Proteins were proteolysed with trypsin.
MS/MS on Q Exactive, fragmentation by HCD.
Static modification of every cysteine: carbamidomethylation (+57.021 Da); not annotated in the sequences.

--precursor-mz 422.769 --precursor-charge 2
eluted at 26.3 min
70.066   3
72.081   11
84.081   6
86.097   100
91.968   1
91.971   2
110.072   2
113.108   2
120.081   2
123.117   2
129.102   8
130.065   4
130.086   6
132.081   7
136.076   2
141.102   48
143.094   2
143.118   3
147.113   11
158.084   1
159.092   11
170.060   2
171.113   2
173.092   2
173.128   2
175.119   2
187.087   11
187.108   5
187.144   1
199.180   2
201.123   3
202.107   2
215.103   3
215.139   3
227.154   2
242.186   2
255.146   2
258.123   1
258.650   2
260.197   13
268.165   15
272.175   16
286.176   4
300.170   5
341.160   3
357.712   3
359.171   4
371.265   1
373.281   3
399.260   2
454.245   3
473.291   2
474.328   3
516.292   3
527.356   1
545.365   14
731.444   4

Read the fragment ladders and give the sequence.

The precursor sits at m/z 422.769 with charge 2+, so the neutral mass is 843.523 Da.

With water plus a proton (19.018) as the starting point, the y ladder from the C-terminus reads:
y1 147.113: +128.095 = K
y2 260.197: +113.084 = L/I
y3 373.281: +113.084 = L/I
y4 474.328: +101.047 = T
y5 545.365: +71.037 = A
y6 731.444: +186.079 = W
Delta mass, final y ion to intact peptide (MH+): 113.09 = L/I

This spectrum was matched to LWATILK, which has a computed mass of 843.522 Da. These steps cannot tell L from I.

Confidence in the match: 95%
Labelled peaks: 84.081 is imm. K-NH3 | 86.097 is imm. L/I | 129.102 is y1-H2O | 130.086 is y1-NH3 | 147.113 is y1 | 159.092 is imm. W | 173.092 is AT internal | 187.144 is TI-CO internal | 215.139 is TI internal | 242.186 is y2-H2O | 258.123 is WA internal | 260.197 is y2 | 268.165 is ATI-H2O internal | 272.175 is a2 | 286.176 is ATI internal | 300.170 is b2 | 341.160 is WAT-H2O internal | 357.712 is y6-NH3++ | 359.171 is WAT internal | 373.281 is y3 | 399.260 is ATIL internal | 454.245 is b4-H2O | 474.328 is y4 | 527.356 is y5-H2O | 545.365 is y5 | 731.444 is y6